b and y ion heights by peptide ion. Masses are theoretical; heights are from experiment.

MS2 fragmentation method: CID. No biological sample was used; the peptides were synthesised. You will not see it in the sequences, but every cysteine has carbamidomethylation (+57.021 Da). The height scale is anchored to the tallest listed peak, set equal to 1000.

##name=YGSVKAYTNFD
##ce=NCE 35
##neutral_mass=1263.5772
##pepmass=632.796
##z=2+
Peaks
m=221.092 i=60 b2
m=281.113 i=310 y2
m=308.124 i=60 b3
m=395.156 i=70 y3
m=407.193 i=90 b4
m=479.237 i=100 y8²⁺
m=492.743 i=200 b9²⁺
m=496.204 i=250 y4
m=522.753 i=20 y9²⁺
m=535.287 i=210 b5
m=551.264 i=20 y10²⁺
m=566.277 i=810 b10²⁺
m=606.325 i=220 b6
m=659.267 i=90 y5
m=730.304 i=90 y6
m=769.388 i=530 b7
m=858.399 i=220 y7
m=870.436 i=340 b8
m=957.468 i=70 y8
m=984.479 i=1000 b9
m=1044.500 i=90 y9
m=1101.521 i=30 y10
m=1131.547 i=30 b10

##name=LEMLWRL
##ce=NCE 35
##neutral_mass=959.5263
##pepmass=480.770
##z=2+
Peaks
m=243.134 i=540 b2
m=288.203 i=90 y2
m=359.707 i=70 y5²⁺
m=374.174 i=240 b3
m=415.223 i=680 b6²⁺
m=424.228 i=250 y6²⁺
m=474.282 i=340 y3
m=487.258 i=30 b4
m=587.366 i=270 y4
m=673.338 i=50 b5
m=718.407 i=1000 y5
m=829.439 i=140 b6
m=847.449 i=50 y6

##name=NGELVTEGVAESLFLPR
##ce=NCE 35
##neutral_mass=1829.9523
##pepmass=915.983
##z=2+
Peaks
m=272.172 i=240 y2
m=301.114 i=50 b3
m=385.256 i=530 y3
m=414.198 i=90 b4
m=513.267 i=110 b5
m=532.324 i=500 y4
m=609.330 i=20 y11²⁺
m=614.314 i=40 b6
m=645.408 i=280 y5
m=709.388 i=20 y13²⁺
m=732.440 i=580 y6
m=743.357 i=110 b7
m=765.930 i=20 y14²⁺
m=800.378 i=60 b8
m=861.483 i=520 y7
m=899.447 i=180 b9
m=932.520 i=1000 y8
m=970.484 i=190 b10
m=1031.588 i=180 y9
m=1088.610 i=770 y10
m=1099.527 i=280 b11
m=1186.559 i=160 b12
m=1217.652 i=250 y11
m=1299.643 i=130 b13
m=1318.700 i=750 y12
m=1417.769 i=200 y13
m=1446.711 i=600 b14
m=1530.853 i=70 y14
m=1559.795 i=690 b15

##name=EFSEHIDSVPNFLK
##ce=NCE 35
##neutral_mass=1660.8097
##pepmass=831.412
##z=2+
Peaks
m=429.685 i=14 b7²⁺
m=473.201 i=14 b8²⁺
m=493.193 i=28 b4
m=516.790 i=28 y9²⁺
m=571.262 i=56 b10²⁺
m=585.319 i=97 y10²⁺
m=618.361 i=181 y5
m=628.283 i=28 b11²⁺
m=630.252 i=56 b5
m=649.841 i=28 y11²⁺
m=693.357 i=389 y12²⁺
m=701.817 i=1000 b12²⁺
m=717.429 i=56 y6
m=743.336 i=69 b6
m=758.359 i=14 b13²⁺
m=766.891 i=42 y13²⁺
m=804.461 i=236 y7
m=858.363 i=28 b7
m=919.488 i=125 y8
m=945.395 i=28 b8
m=1032.572 i=83 y9
m=1044.463 i=83 b9
m=1169.631 i=83 y10
m=1255.559 i=28 b11
m=1298.674 i=42 y11
m=1385.706 i=56 y12
m=1402.627 i=42 b12
m=1515.711 i=28 b13

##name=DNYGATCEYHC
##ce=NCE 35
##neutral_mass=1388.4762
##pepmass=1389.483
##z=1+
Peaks
m=479.171 i=90 y3
m=608.213 i=50 y4
m=622.247 i=20 b6
m=768.244 i=150 y5
m=782.277 i=10 b7
m=869.292 i=210 y6
m=911.320 i=50 b8
m=940.329 i=90 y7
m=997.350 i=260 y8
m=1074.383 i=110 b9
m=1160.414 i=290 y9
m=1211.442 i=760 b10
m=1274.457 i=1000 y10

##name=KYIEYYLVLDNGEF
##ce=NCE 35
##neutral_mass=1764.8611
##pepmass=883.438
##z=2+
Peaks
m=405.250 i=30 b3
m=466.193 i=30 y4
m=534.292 i=40 b4
m=581.220 i=130 y5
m=694.304 i=770 y6
m=697.356 i=160 b5
m=736.377 i=80 b12²⁺
m=793.373 i=300 y7
m=800.898 i=290 b13²⁺
m=860.419 i=240 b6
m=906.457 i=150 y8
m=973.503 i=310 b7
m=1069.520 i=130 y9
m=1072.571 i=1000 b8
m=1185.655 i=390 b9
m=1232.583 i=60 y10
m=1300.682 i=80 b10
m=1361.626 i=40 y11
m=1414.725 i=40 b11
m=1471.747 i=30 b12

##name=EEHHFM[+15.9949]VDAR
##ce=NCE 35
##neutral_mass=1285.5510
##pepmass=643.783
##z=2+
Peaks
m=246.156 i=1000 y2
m=361.183 i=43 y3
m=396.151 i=118 b3
m=414.161 i=43 b6²⁺
m=446.211 i=108 y7²⁺
m=460.251 i=43 y4
m=514.740 i=936 y8²⁺
m=533.210 i=129 b4
m=579.261 i=172 y9²⁺
m=607.287 i=151 y5
m=680.279 i=54 b5
m=754.355 i=344 y6
m=827.314 i=108 b6
m=891.414 i=365 y7
m=926.383 i=43 b7
m=1028.473 i=21 y8
m=1041.409 i=785 b8
m=1112.447 i=32 b9

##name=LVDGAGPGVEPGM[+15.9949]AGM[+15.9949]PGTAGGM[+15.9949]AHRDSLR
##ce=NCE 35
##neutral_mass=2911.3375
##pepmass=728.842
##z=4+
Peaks
m=456.245 i=100 b5
m=481.237 i=225 y14³⁺
m=513.267 i=100 b6
m=530.249 i=50 y15³⁺
m=549.256 i=25 y16³⁺
m=558.272 i=50 y10²⁺
m=572.935 i=100 y17³⁺
m=593.791 i=75 y11²⁺
m=621.947 i=125 y18³⁺
m=644.315 i=75 y12²⁺
m=667.341 i=125 b8
m=672.826 i=1000 y13²⁺
m=716.319 i=600 y21³⁺
m=721.352 i=900 y14²⁺
m=749.342 i=75 y22³⁺
m=766.409 i=275 b9
m=768.349 i=50 y23³⁺
m=794.870 i=200 y15²⁺
m=800.700 i=275 y24³⁺
m=819.707 i=350 y25³⁺
m=823.380 i=350 y16²⁺
m=843.386 i=50 y26³⁺
m=854.459 i=25 y7
m=858.899 i=350 y17²⁺
m=862.393 i=100 y27³⁺
m=895.452 i=700 b10
m=900.736 i=325 y28³⁺
m=913.416 i=25 b29³⁺
m=932.417 i=50 y18²⁺
m=933.758 i=50 y29³⁺
m=960.927 i=25 y19²⁺
m=1009.454 i=225 y20²⁺
m=1049.526 i=50 b12
m=1471.656 i=25 b16

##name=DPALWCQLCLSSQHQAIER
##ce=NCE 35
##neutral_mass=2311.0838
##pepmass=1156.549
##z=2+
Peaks
m=397.208 i=10 b4
m=417.246 i=20 y3
m=488.283 i=50 y4
m=583.287 i=30 b5
m=616.341 i=50 y5
m=743.318 i=20 b6
m=753.400 i=110 y6
m=865.409 i=50 y14²⁺
m=871.377 i=30 b7
m=881.459 i=40 y7
m=958.449 i=120 y15²⁺
m=968.491 i=120 y8
m=984.461 i=60 b8
m=1014.991 i=120 y16²⁺
m=1050.509 i=70 y17²⁺
m=1055.523 i=190 y9
m=1099.036 i=1000 y18²⁺
m=1144.491 i=20 b9
m=1168.607 i=70 y10
m=1257.575 i=40 b10
m=1328.638 i=150 y11
m=1344.608 i=20 b11
m=1441.722 i=60 y12
m=1569.780 i=40 y13
m=1696.757 i=20 b14
m=1729.811 i=60 y14
m=1824.816 i=20 b15
m=1895.853 i=20 b16
m=1915.890 i=20 y15